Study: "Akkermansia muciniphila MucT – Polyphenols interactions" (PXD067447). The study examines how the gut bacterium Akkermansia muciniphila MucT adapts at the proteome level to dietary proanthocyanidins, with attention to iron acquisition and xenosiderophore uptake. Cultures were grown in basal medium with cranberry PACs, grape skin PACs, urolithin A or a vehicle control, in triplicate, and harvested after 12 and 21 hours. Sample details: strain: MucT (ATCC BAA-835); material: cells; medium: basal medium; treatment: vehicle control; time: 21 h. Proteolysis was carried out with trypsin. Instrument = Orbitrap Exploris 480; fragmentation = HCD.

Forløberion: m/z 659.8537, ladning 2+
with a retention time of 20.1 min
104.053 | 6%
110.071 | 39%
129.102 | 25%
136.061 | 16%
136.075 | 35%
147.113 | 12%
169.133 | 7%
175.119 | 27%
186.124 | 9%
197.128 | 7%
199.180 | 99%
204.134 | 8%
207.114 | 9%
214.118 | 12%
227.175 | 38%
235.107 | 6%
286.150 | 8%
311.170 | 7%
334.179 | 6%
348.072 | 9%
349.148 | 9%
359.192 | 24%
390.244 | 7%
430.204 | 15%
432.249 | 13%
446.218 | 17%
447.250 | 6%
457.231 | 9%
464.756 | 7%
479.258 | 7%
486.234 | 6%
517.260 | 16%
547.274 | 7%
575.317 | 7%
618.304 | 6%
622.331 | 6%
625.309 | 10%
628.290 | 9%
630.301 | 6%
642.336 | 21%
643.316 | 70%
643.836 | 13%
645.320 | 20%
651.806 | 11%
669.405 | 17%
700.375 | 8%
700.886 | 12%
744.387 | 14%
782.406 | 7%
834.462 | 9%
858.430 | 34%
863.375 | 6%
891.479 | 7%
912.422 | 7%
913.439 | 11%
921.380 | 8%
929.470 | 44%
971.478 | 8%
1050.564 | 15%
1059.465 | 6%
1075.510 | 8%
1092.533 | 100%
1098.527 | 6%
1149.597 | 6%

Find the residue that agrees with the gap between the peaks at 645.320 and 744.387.
That is a gap of 99.067, so it matches valine (V) (residue mass 99.068).

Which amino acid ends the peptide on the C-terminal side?
Lysine, K.

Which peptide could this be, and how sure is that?
LIYANVQASPDK
Confidence in the match: very strong, 99%

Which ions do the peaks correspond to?
129.102 [y(1)-H2O] | 136.075 [immonium Y] | 147.113 [y(1)] | 186.124 [NV-CO internal] | 199.180 [a(2)] | 207.114 [YA-CO internal] | 214.118 [NV internal] | 227.175 [b(2)] | 235.107 [YA internal] | 349.148 [YAN internal] | 359.192 [y(3)] | 517.260 [y(5)] | 575.317 [b(5)] | 628.290 [y(6)-NH3] | 645.320 [y(6)] | 744.387 [y(7)] | 858.430 [y(8)] | 929.470 [y(9)] | 1075.510 [y(10)-NH3] | 1092.533 [y(10)]

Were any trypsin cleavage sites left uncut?
No.

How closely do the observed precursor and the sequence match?
Expected m/z 659.8537; deviation 0.0 ppm.

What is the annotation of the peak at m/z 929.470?
The ion observed at m/z 929.470 is y(9). It represents the last 9 residues (ANVQASPDK), charge 1+.